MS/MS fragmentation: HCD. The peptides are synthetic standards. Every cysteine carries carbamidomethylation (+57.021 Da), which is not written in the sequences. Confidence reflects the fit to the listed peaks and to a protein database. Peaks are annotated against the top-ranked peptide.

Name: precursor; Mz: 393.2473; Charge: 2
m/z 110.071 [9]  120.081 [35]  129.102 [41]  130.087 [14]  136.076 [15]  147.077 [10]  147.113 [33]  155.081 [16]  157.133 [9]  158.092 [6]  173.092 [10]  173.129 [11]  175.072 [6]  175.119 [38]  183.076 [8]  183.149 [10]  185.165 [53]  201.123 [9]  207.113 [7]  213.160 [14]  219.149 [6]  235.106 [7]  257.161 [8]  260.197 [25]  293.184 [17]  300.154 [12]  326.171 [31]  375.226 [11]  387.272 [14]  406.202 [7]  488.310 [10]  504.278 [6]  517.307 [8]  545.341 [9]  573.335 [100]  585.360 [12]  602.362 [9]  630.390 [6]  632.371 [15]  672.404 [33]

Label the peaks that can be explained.
ion	m/z
y5	573.34
a2	185.17
y1	175.12
y6	672.40
b2	213.16
y3	387.27
int(GEL)	300.15
y2-NH3	257.16
y1-NH3	158.09

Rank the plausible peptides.
1. IVGELVR (probable, 95%)

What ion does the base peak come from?
m/z 573.335 is assigned as y5, that is, the last 5 residues (GELVR), charge 1+.